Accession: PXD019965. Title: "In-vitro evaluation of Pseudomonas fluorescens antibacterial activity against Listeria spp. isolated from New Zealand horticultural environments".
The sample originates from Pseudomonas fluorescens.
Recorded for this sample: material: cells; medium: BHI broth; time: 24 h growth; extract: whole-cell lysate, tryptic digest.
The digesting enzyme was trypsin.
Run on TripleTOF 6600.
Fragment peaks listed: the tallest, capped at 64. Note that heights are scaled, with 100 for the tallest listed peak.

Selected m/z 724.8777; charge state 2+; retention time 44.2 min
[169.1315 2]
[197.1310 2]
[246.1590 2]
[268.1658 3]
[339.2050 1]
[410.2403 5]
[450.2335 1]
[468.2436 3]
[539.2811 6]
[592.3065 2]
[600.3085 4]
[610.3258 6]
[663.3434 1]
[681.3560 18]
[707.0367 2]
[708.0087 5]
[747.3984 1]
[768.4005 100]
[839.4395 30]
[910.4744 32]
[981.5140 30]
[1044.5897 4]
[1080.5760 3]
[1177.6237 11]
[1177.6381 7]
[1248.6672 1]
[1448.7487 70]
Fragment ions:
246.1590 → y2 +AR
600.3085 → y6
768.4005 → y8 +PA
839.4395 → y9 +A
910.4744 → y10 +A
981.5140 → y11 +A
1080.5760 → y12 +V
1177.6381 → y13 +P
1248.6672 → y14 +A
468.2436 → b5
539.2811 → b6 +A
610.3258 → b7 +A
681.3560 → b8 +A
450.2335 → b5-18
592.3065 → b7-18
663.3434 → b8-18
1448.7487 → prec
268.1658 → int. APV
339.2050 → int. AAPV
410.2403 → int. PVAAA
Peptide call: EAAPVAAAPAPAADAR
Certainty: 99%
Calculated monoisotopic mass: 1447.7419 Da; Backbone bonds with an ion: 9 of 15; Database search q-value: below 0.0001; Measured neutral mass: 1447.741 Da; Stretches of unproven order: E1-A2, P9-A10, P11-D14, A15-R16